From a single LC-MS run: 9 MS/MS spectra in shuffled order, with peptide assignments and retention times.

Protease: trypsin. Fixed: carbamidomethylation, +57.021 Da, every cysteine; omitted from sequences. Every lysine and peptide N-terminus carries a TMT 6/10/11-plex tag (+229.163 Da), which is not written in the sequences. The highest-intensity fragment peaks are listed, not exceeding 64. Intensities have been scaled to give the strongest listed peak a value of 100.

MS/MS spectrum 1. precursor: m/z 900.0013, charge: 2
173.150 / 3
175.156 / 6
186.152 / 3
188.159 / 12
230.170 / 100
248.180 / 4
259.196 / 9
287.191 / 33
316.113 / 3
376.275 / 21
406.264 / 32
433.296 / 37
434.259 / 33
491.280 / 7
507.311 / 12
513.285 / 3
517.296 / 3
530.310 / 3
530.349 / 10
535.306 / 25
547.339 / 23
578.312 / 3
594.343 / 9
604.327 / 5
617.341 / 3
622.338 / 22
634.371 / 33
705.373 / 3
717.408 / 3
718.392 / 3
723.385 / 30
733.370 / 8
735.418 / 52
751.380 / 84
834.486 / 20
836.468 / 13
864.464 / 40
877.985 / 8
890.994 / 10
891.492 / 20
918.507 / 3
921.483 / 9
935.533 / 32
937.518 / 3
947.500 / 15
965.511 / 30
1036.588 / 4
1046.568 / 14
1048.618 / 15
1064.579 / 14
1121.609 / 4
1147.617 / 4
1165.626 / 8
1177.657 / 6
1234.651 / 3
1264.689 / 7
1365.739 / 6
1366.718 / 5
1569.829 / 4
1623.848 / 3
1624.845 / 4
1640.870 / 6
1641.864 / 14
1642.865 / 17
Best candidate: GFTSEITVTSNGK
Reliability: 0.99
Fragment matches: 230.170 [tag ion] | 259.196 [a1] | 287.191 [b1] | 376.275 [y1] | 406.264 [a2] | 433.296 [y2] | 434.259 [b2] | 507.311 [a3] | 517.296 [b3-H2O] | 530.310 [y3-NH3] | 535.306 [b3] | 547.339 [y3] | 594.343 [a4] | 604.327 [b4-H2O] | 617.341 [y4-NH3] | 622.338 [b4] | 634.371 [y4] | 717.408 [y5-H2O] | 718.392 [y5-NH3] | 723.385 [a5] | 733.370 [b5-H2O] | 735.418 [y5] | 751.380 [b5] | 834.486 [y6] | 836.468 [a6] | 864.464 [b6] | 890.994 [precursor-H2O++] | 891.492 [precursor-NH3++] | 918.507 [y7-NH3] | 935.533 [y7] | 937.518 [a7] | 947.500 [b7-H2O] | 965.511 [b7] | 1036.588 [a8] | 1046.568 [b8-H2O] | 1048.618 [y8] | 1064.579 [b8] | 1147.617 [b9-H2O] | 1165.626 [b9] | 1177.657 [y9] | 1234.651 [b10-H2O] | 1264.689 [y10] | 1365.739 [y11]
Retention time: 47.7 min

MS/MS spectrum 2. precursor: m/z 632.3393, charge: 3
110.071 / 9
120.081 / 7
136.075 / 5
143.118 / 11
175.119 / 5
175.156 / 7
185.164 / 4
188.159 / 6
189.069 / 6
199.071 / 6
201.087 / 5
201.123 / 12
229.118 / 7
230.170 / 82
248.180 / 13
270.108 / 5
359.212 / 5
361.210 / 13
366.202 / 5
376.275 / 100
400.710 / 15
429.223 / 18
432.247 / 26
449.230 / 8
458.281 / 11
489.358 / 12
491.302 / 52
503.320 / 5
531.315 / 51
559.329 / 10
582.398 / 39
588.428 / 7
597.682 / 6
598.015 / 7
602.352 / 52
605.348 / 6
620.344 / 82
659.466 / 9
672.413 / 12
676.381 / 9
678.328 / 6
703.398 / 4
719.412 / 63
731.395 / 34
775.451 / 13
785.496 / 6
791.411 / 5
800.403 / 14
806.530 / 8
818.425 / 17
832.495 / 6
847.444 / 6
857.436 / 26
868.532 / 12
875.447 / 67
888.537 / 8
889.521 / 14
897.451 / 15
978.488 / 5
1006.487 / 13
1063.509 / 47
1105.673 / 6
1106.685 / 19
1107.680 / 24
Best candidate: MAVAESGMGIVEDK
Reliability: 0.99
Fragment matches: 189.069 [int. GM] | 201.087 [int. AE] | 201.123 [int. VE-CO] | 229.118 [int. VE] | 230.170 [tag ion] | 361.210 [b1] | 376.275 [y1] | 432.247 [b2] | 491.302 [y2] | 503.320 [a3] | 531.315 [b3] | 602.352 [b4] | 620.344 [y3] | 703.398 [a5] | 719.412 [y4] | 731.395 [b5] | 818.425 [b6] | 832.495 [y5] | 857.436 [b7-H2O] | 875.447 [b7] | 889.521 [y6] | 978.488 [a8] | 1006.487 [b8] | 1063.509 [b9]
Probable co-eluting peptide: ESILLTIPPGSQAGQR (3+, m/z 632.70): 175.119 [y1] | 559.329 [b3] | 672.413 [b4] | 785.496 [b5] | 800.403 [y8] | 897.451 [y9]
Retention time: 54.2 min

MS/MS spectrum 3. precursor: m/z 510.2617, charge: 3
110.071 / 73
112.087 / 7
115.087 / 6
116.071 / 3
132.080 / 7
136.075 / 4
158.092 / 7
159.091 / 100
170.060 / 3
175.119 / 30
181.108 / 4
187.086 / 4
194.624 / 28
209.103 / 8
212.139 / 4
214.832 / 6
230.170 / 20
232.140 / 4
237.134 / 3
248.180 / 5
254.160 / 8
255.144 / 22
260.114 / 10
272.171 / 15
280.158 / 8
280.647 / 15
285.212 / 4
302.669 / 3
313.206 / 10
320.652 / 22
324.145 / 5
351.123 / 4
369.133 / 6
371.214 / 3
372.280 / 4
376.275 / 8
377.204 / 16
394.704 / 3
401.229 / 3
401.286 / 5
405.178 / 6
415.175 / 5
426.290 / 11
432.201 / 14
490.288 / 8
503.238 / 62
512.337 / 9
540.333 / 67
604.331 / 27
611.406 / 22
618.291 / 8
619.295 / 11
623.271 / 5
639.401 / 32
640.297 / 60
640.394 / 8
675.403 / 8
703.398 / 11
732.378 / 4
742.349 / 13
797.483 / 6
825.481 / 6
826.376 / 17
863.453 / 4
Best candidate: M[+15.9949]LNVWHACPR
Reliability: 0.99
Fragment matches: 110.071 [Imm-H] | 112.087 [Imm-R-NH3] | 158.092 [y1-NH3] | 159.091 [Imm-W] | 175.119 [y1] | 181.108 [int. HA-CO] | 209.103 [int. HA] | 230.170 [tag ion] | 254.160 [y2-H2O] | 255.144 [y2-NH3] | 272.171 [y2] | 320.652 [y5++] | 324.145 [int. WH] | 369.133 [int. HAC] | 377.204 [b1] | 405.178 [y6-NH3++] | 415.175 [y3-NH3] | 426.290 [b2-CH4SO] | 432.201 [y3] | 490.288 [b2] | 503.238 [y4] | 540.333 [b3-CH4SO] | 604.331 [b3] | 623.271 [y5-NH3] | 639.401 [b4-CH4SO] | 640.297 [y5] | 675.403 [a4] | 703.398 [b4] | 825.481 [b5-CH4SO] | 826.376 [y6]
Retention time: 41.7 min

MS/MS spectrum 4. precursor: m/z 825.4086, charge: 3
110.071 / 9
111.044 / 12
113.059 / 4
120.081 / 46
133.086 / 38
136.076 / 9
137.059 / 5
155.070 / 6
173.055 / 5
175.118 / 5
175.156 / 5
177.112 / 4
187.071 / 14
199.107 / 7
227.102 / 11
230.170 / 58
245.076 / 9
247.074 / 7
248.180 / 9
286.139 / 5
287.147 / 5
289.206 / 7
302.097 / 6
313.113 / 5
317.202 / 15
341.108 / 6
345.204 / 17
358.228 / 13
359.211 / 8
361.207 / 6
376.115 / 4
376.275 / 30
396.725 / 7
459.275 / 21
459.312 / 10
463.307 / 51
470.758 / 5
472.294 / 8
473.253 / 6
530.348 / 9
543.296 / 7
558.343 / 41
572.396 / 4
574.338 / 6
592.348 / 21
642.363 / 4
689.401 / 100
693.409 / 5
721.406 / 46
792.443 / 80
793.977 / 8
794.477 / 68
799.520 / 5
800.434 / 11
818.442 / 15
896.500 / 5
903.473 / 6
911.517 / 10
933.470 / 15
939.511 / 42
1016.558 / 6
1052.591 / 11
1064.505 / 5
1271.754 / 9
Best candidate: QTVYAFLGDGEMDEPESK
Reliability: 0.99
Fragment matches: 120.081 [Imm-F] | 136.076 [Imm-Y] | 173.055 [int. GD] | 187.071 [int. GE] | 199.107 [int. EP-CO] | 227.102 [int. EP] | 230.170 [tag ion] | 245.076 [int. DE] | 247.074 [int. MD] | 286.139 [int. LGD] | 302.097 [int. DGE] | 345.204 [y4++] | 358.228 [b1] | 376.115 [int. EMD] | 376.275 [y1] | 459.275 [b2] | 463.307 [y2] | 530.348 [a3] | 558.343 [b3] | 574.338 [y3-H2O] | 592.348 [y3] | 689.401 [y4] | 693.409 [a4] | 721.406 [b4] | 792.443 [b5] | 800.434 [y5-H2O] | 818.442 [y5] | 911.517 [a6] | 933.470 [y6] | 939.511 [b6] | 1052.591 [b7] | 1064.505 [y7]
Retention time: 60.4 min

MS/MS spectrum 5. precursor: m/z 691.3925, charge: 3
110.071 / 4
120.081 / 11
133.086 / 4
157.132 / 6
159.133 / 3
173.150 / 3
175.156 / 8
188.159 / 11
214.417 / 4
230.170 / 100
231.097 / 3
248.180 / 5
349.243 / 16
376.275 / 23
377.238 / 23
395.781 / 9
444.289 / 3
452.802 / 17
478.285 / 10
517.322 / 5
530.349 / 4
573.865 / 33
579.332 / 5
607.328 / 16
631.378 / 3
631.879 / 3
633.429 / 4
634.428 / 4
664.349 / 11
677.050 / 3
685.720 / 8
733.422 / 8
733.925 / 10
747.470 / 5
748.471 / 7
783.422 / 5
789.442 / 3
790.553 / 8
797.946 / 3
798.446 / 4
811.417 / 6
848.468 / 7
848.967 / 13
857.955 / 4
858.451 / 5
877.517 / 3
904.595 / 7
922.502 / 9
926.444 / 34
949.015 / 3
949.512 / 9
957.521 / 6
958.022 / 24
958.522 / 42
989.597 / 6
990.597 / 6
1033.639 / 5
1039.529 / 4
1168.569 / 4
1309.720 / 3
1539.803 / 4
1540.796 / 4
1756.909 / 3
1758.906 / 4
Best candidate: FTEGFDIENGKK
Reliability: 0.99
Fragment matches: 120.081 [Imm-F] | 230.170 [tag ion] | 231.097 [int. TE] | 349.243 [a1] | 376.275 [y1] | 377.238 [b1] | 395.781 [y3++] | 444.289 [y4-NH3++] | 452.802 [y4++] | 478.285 [b2] | 517.322 [y5++] | 573.865 [y6++] | 579.332 [a3] | 607.328 [b3] | 631.378 [y7++] | 631.879 [y7++ isotope] | 664.349 [b4] | 685.720 [precursor-NH3+++] | 733.422 [y9++] | 733.925 [y9++ isotope] | 783.422 [a5] | 790.553 [y3] | 797.946 [y10++] | 798.446 [y10++ isotope] | 811.417 [b5] | 848.468 [y11++] | 848.967 [y11++ isotope] | 904.595 [y4] | 926.444 [b6] | 1033.639 [y5] | 1039.529 [b7] | 1168.569 [b8]
Retention time: 50.7 min

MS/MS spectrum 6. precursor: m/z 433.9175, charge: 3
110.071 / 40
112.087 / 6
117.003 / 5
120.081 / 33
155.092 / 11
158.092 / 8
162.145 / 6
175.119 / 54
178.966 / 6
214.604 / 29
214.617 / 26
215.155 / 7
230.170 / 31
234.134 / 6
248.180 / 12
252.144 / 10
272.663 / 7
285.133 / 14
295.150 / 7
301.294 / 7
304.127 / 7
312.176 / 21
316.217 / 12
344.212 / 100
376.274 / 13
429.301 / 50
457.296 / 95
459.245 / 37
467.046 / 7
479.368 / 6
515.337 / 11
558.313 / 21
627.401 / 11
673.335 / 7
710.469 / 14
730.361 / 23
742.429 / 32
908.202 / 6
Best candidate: NILGDVFHR
Reliability: 0.99
Fragment matches: 110.071 [Imm-H] | 112.087 [Imm-R-NH3] | 120.081 [Imm-F] | 158.092 [y1-NH3] | 175.119 [y1] | 230.170 [tag ion] | 285.133 [int. FH] | 295.150 [y2-NH3] | 312.176 [y2] | 316.217 [a1] | 344.212 [b1] | 429.301 [a2] | 457.296 [b2] | 459.245 [y3] | 558.313 [y4] | 627.401 [b4] | 673.335 [y5] | 730.361 [y6] | 742.429 [b5]
Retention time: 84.8 min

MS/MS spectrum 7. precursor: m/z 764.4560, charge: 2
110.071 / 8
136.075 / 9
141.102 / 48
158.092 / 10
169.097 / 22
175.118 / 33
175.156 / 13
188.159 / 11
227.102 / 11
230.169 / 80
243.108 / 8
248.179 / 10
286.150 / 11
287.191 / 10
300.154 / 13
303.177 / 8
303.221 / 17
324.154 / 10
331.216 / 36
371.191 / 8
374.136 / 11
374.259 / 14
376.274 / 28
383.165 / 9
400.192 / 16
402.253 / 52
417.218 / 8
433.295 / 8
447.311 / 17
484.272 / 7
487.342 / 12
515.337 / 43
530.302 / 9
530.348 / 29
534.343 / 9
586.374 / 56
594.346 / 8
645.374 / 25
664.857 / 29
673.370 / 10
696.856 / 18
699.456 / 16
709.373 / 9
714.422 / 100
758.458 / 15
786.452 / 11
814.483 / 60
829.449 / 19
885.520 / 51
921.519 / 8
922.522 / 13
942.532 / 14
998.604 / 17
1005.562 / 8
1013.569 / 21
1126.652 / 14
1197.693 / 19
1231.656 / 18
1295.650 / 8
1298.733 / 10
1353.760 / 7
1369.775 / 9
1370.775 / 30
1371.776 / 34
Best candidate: TALAIDAIINQR
Reliability: 0.99
Fragment matches: 158.092 [y1-NH3] | 175.118 [y1] | 230.169 [tag ion] | 243.108 [int. NQ] | 286.150 [y2-NH3] | 300.154 [int. AID] | 303.177 [y2] | 303.221 [a1] | 331.216 [b1] | 371.191 [int. AIDA] | 374.259 [a2] | 400.192 [y3-NH3] | 402.253 [b2] | 417.218 [y3] | 487.342 [a3] | 515.337 [b3] | 530.302 [y4] | 586.374 [b4] | 699.456 [b5] | 714.422 [y6] | 814.483 [b6] | 829.449 [y7] | 885.520 [b7] | 942.532 [y8] | 998.604 [b8] | 1013.569 [y9] | 1126.652 [y10] | 1197.693 [y11]
Retention time: 60.2 min

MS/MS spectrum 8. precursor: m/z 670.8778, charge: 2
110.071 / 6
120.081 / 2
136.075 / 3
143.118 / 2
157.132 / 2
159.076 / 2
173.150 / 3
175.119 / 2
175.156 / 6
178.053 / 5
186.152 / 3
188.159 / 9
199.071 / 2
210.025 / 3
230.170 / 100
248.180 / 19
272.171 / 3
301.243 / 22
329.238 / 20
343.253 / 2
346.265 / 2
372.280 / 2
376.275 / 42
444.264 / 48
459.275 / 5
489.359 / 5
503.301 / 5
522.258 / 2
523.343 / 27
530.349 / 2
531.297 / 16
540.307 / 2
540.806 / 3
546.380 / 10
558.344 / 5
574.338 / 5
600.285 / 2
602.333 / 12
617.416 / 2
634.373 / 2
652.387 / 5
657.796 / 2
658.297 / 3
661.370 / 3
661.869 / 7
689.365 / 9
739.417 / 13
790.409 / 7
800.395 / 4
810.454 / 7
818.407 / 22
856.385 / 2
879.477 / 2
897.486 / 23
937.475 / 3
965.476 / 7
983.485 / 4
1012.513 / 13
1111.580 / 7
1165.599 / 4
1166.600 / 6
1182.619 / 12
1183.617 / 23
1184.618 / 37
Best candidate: VDSASEFK
Reliability: 0.99
Fragment matches: 120.081 [Imm-F] | 159.076 [int. SA] | 230.170 [tag ion] | 301.243 [a1] | 329.238 [b1] | 376.275 [y1] | 444.264 [b2] | 503.301 [a3] | 523.343 [y2] | 531.297 [b3] | 574.338 [a4] | 602.333 [b4] | 634.373 [y3-H2O] | 652.387 [y3] | 661.370 [a5] | 661.869 [precursor-H2O++] | 689.365 [b5] | 739.417 [y4] | 790.409 [a6] | 800.395 [b6-H2O] | 810.454 [y5] | 818.407 [b6] | 879.477 [y6-H2O] | 897.486 [y6] | 937.475 [a7] | 965.476 [b7] | 1012.513 [y7]
Retention time: 41.5 min

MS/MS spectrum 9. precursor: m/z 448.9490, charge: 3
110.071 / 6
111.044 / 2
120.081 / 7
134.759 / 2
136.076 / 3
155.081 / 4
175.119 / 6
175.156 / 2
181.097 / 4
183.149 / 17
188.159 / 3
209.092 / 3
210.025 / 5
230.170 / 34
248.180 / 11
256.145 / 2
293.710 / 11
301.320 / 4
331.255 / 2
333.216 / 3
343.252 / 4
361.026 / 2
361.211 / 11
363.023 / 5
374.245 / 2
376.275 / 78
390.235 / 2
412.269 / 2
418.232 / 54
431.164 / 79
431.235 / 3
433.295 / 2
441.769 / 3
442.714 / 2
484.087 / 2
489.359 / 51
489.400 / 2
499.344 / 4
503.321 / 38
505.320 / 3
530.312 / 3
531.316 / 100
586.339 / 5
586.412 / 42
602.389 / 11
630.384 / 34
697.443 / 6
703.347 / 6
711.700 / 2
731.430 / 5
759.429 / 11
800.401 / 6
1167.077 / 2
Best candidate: MGLVEPLK
Reliability: 0.99
Fragment matches: 230.170 [tag ion] | 293.710 [y3++] | 333.216 [a1] | 361.211 [b1] | 376.275 [y1] | 390.235 [a2] | 418.232 [b2] | 489.359 [y2] | 503.321 [a3] | 531.316 [b3] | 586.412 [y3] | 602.389 [a4] | 630.384 [b4] | 697.443 [y4-H2O] | 731.430 [a5] | 759.429 [b5]
Retention time: 54.3 min